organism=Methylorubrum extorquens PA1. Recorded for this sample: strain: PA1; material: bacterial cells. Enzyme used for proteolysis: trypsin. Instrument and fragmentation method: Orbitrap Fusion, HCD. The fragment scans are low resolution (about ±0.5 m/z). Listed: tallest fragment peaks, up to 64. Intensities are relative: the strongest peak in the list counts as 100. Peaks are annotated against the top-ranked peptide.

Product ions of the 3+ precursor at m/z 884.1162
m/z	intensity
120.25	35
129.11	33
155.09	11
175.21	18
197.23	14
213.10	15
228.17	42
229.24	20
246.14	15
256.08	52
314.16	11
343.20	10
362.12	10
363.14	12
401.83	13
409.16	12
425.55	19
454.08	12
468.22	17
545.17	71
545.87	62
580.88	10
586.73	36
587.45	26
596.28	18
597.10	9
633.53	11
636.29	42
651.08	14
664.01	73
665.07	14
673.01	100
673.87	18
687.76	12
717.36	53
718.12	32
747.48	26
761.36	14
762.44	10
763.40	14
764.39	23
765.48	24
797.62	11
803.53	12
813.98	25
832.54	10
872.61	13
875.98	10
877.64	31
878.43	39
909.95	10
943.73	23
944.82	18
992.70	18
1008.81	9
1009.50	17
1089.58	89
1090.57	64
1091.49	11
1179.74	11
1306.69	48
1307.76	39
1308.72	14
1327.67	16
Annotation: y1 at 175.21 | y2 at 246.14 | y3 at 409.16 | y5 at 636.29 | y6 at 764.39 | y7 at 877.64 | y9 at 1089.58 | y12++ at 673.01 | b2 at 129.11 | b4 at 363.14 | b7 at 747.48 | b12 at 1306.69 | y2-H2O at 228.17 | y12-NH3 at 1327.67 | y12-H2O++ at 664.01 | immonium F at 120.25 | b12 isotope at 1307.76
Suggested sequence: AGFSVERPVFSEPGTPDIQNLYAR - 0.99
Calculated mass: 2649.3187 Da
Precursor error: +3.0 ppm
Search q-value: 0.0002
Protein match: Succinyl-diaminopimelate desuccinylase (dapE, A9W376)
Position in protein: 37-60
Species: Methylorubrum extorquens
Precursor neutral mass: 2649.327 Da